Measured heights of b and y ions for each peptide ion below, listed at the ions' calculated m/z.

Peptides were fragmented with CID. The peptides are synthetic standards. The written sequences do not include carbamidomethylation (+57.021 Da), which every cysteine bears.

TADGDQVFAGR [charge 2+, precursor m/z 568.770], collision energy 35
173.09 (10) b2;
175.12 (3) y1;
232.14 (19) y2;
275.16 (1) y5++;
288.12 (14) b3;
303.18 (34) y3;
339.19 (1) y6++;
345.14 (2) b4;
425.21 (1) y8++;
450.25 (100) y4;
460.17 (15) b5;
482.73 (37) y9++;
518.25 (8) y10++;
549.31 (39) y5;
588.23 (7) b6;
677.37 (28) y6;
687.29 (29) b7;
792.40 (10) y7;
834.36 (10) b8;
849.42 (27) y8;
905.40 (9) b9;
962.42 (2) b10;
964.45 (72) y9;
1035.49 (1) y10

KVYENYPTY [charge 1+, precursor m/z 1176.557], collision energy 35
380.18 (7) y3;
391.23 (2) b3;
520.28 (5) b4;
543.24 (6) y4;
634.32 (5) b5;
657.29 (1) y5;
786.33 (1) y6;
797.38 (100) b6;
894.44 (6) b7;
949.39 (7) y7;
995.48 (20) b8;
1048.46 (2) y8

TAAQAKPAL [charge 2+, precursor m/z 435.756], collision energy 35
132.10 (3) y1;
173.09 (48) b2;
203.14 (2) y2;
244.13 (23) b3;
250.17 (1) y5++;
286.16 (1) b6++;
300.19 (29) y3;
314.19 (6) y6++;
334.69 (2) b7++;
349.71 (100) y7++;
370.21 (7) b8++;
372.19 (26) b4;
385.23 (6) y8++;
428.29 (19) y4;
443.22 (17) b5;
499.32 (79) y5;
571.32 (16) b6;
627.38 (44) y6;
668.37 (2) b7;
698.42 (98) y7;
739.41 (16) b8;
769.46 (2) y8

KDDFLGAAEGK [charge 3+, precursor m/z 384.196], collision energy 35
147.11 (3) y1;
167.09 (1) y3++;
180.08 (1) b3++;
202.61 (5) y4++;
204.13 (5) y2;
238.13 (12) y5++;
244.13 (3) b2;
253.62 (1) b4++;
266.64 (60) y6++;
310.16 (47) b5++;
323.18 (7) y7++;
333.18 (10) y3;
338.67 (21) b6++;
359.16 (4) b3;
374.19 (42) b7++;
396.72 (2) y8++;
404.21 (45) y4;
409.71 (9) b8++;
454.23 (28) y9++;
474.23 (17) b9++;
475.25 (18) y5;
502.74 (12) b10++;
506.22 (73) b4;
532.27 (100) y6;
619.31 (36) b5;
645.36 (1) y7;
676.33 (15) b6;
747.37 (4) b7

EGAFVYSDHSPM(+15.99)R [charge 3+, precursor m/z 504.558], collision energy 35
175.12 (1) y1;
187.07 (1) b2;
210.11 (1) y3++;
258.11 (1) b3;
322.15 (8) y5++;
322.15 (8) y2;
379.67 (12) y6++;
405.18 (1) b4;
419.21 (17) y3;
423.18 (43) y7++;
503.72 (1) b9++;
504.71 (1) y8++;
506.24 (1) y4;
547.23 (1) b10++;
554.25 (100) y9++;
627.78 (11) y10++;
643.30 (5) y5;
663.30 (3) y11++;
667.31 (1) b6;
669.28 (1) b12++;
758.33 (2) y6;
845.36 (1) y7;
869.37 (1) b8

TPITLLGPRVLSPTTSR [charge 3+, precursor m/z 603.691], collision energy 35
175.12 (1) y1;
199.11 (3) b2;
232.63 (1) y4++;
262.15 (1) y2;
281.15 (2) y5++;
312.19 (6) b3;
324.67 (1) y6++;
363.20 (1) y3;
381.21 (1) y7++;
413.24 (4) b4;
430.75 (1) y8++;
464.25 (1) y4;
475.30 (2) b9++;
524.83 (3) b10++;
526.32 (6) b5;
557.32 (12) y10++;
561.30 (6) y5;
581.37 (4) b11++;
585.83 (78) y11++;
624.89 (2) b12++;
639.41 (8) b6;
642.38 (50) y12++;
648.33 (6) y6;
673.41 (1) b13++;
696.43 (1) b7;
698.92 (37) y13++;
723.94 (1) b14++;
749.44 (100) y14++;
761.42 (2) y7;
793.48 (1) b8;
805.98 (68) y15++;
817.98 (1) b16++;
854.51 (9) y16++;
860.48 (1) y8;
949.58 (1) b9;
1016.58 (1) y9;
1048.65 (1) b10;
1161.74 (1) b11;
1248.77 (1) b12

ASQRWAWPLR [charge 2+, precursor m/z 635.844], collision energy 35
287.14 (2) b3;
288.20 (3) y2;
315.16 (1) b5++;
350.68 (4) b6++;
385.26 (56) y3;
443.24 (25) b4;
492.25 (23) b8++;
492.78 (23) y7++;
548.79 (13) b9++;
556.81 (17) y8++;
571.34 (41) y4;
600.33 (12) y9++;
629.32 (15) b5;
642.37 (29) y5;
700.35 (25) b6;
828.45 (69) y6;
886.43 (100) b7;
983.48 (4) b8;
984.55 (3) y7;
1096.57 (79) b9